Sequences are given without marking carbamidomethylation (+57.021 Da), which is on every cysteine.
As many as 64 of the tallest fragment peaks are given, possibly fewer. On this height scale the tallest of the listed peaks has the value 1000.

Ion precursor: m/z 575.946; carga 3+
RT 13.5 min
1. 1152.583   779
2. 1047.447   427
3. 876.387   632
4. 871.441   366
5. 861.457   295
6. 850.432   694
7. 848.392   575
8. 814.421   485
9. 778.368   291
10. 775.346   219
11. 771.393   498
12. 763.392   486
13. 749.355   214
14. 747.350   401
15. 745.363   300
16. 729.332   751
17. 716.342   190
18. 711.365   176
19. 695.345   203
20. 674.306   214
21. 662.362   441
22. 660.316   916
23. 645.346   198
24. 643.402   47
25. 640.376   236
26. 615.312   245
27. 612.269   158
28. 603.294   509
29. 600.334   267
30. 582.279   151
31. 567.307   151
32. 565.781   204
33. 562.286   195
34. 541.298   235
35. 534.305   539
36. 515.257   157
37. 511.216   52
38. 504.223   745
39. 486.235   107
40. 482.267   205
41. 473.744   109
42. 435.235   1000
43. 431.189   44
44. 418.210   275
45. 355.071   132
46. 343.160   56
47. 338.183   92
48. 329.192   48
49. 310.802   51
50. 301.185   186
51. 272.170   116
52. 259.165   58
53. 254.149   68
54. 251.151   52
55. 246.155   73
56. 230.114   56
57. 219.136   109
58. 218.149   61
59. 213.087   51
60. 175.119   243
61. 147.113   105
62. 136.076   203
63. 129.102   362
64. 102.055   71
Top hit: RMSEVGSESTQVPYR
Assignment confidence: secure
PTMs: none | Monoisotopic mass: 1724.8152 Da | Explained intensity: 49% | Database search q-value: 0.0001
Marked peaks:
1. 1152.583   779 = ?
2. 1047.447   427 = b10-NH3
3. 876.387   632 = b8
4. 871.441   366 = ?
5. 861.457   295 = ?
6. 850.432   694 = y7
7. 848.392   575 = a8
8. 814.421   485 = ?
9. 778.368   291 = ?
10. 775.346   219 = ?
11. 771.393   498 = ?
12. 763.392   486 = ?
13. 749.355   214 = ?
14. 747.350   401 = b7
15. 745.363   300 = ?
16. 729.332   751 = b7-H2O
17. 716.342   190 = ?
18. 711.365   176 = ?
19. 695.345   203 = ?
20. 674.306   214 = ?
21. 662.362   441 = y5
22. 660.316   916 = b6
23. 645.346   198 = ?
24. 643.402   47 = ?
25. 640.376   236 = ?
26. 615.312   245 = ?
27. 612.269   158 = ?
28. 603.294   509 = b5
29. 600.334   267 = ?
30. 582.279   151 = ?
31. 567.307   151 = ?
32. 565.781   204 = ?
33. 562.286   195 = ?
34. 541.298   235 = ?
35. 534.305   539 = y4
36. 515.257   157 = ?
37. 511.216   52 = ?
38. 504.223   745 = b4
39. 486.235   107 = ?
40. 482.267   205 = ?
41. 473.744   109 = ?
42. 435.235   1000 = y3
43. 431.189   44 = ?
44. 418.210   275 = y3-NH3
45. 355.071   132 = ?
46. 343.160   56 = ?
47. 338.183   92 = y2
48. 329.192   48 = ?
49. 310.802   51 = ?
50. 301.185   186 = ?
51. 272.170   116 = ?
52. 259.165   58 = ?
53. 254.149   68 = ?
54. 251.151   52 = ?
55. 246.155   73 = ?
56. 230.114   56 = TQ internal
57. 219.136   109 = ?
58. 218.149   61 = ?
59. 213.087   51 = ?
60. 175.119   243 = y1
61. 147.113   105 = ?
62. 136.076   203 = imm. Y
63. 129.102   362 = ?
64. 102.055   71 = imm. E

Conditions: Species of origin: Chlamydomonas reinhardtii. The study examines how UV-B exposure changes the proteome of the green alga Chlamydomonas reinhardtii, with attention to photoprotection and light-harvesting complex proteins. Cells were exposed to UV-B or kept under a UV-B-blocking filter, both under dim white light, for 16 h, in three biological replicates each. Sample conditions: material: cells, membrane-enriched pellet; treatment: control (UV-B blocked); time: 16 h; medium: High Salt Medium. Proteolytic enzyme: trypsin. MS used: Q Exactive HF.